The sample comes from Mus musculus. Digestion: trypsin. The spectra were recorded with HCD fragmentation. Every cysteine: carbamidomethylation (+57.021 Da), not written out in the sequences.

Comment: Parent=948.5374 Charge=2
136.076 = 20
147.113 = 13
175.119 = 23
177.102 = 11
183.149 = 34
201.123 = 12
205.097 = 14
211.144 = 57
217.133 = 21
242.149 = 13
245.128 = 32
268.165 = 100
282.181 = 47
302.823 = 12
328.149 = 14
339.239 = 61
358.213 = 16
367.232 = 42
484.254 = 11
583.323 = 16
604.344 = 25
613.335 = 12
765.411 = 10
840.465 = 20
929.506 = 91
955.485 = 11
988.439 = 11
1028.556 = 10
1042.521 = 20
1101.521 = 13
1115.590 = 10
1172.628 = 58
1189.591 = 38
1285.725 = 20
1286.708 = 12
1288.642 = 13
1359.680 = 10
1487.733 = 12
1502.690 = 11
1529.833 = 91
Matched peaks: 268.165 [b_3+], 1529.833 [y_14+], 929.506 [y_8+], 339.239 [a_4+], 1172.628 [y_11+], 211.144 [b_2+], 367.232 [b_4+], 183.149 [a_2+], 245.128 [int. PF], 604.344 [y_5+], 175.119 [y_1+], 217.133 [int. PF-CO], 1285.725 [y_12+], 358.213 [int. PFL], 242.149 [int. QL], 1115.590 [y_10+], 1028.556 [y_9+], 765.411 [y_14++]
Match: [Delta:H(2)C(2)]-LAGVPFLGSVPLDSQLTR - probable, 90%
Modifications: an acetaldehyde adduct on the N-terminus
Monoisotopic mass: 1895.0516 Da
Precursor mass error: +4.5 ppm
Intensity explained: 67%
Cleavages seen: 10 of 17
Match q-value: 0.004